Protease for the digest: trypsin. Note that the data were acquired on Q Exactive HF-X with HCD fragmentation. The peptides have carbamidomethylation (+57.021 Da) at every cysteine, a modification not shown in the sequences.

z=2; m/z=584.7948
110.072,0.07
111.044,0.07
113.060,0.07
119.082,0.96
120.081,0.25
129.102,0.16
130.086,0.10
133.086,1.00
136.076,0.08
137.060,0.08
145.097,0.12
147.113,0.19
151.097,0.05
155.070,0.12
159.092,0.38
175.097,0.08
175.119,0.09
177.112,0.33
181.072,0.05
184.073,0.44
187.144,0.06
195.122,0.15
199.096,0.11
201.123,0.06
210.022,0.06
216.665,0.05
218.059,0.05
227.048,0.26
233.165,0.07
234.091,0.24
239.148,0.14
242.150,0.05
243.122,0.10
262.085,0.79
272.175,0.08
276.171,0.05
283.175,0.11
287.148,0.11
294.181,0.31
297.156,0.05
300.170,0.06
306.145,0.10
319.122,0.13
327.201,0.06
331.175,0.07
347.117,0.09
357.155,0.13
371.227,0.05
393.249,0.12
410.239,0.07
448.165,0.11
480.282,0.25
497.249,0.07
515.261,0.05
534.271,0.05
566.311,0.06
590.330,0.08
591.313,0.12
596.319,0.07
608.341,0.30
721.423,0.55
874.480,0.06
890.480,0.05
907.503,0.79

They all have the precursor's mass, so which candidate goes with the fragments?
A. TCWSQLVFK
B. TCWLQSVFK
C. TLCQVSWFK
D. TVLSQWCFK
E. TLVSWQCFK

TCWLQSVFK, choice B. The b and y ion matches total 8 for A, 10 for B, 3 for C, 4 for D and 3 for E.

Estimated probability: 99%
Peak assignments:
y1 147.113
y2 294.181
y3 393.249
y4 480.282
y5 608.341
y6 721.423
y7 907.503
y8++ 534.271
b2 262.085
b3 448.165
y1-H2O 129.102
y1-NH3 130.086
y2-H2O 276.171
y5-H2O 590.330
y5-NH3 591.313
y7-NH3 890.480
a2 234.091
internal-LQ 242.150
internal-WL-CO 272.175
internal-WL 300.170
internal-CW-CO 319.122
internal-CW 347.117
internal-WLQS 515.261
immonium F 120.081
immonium W 159.092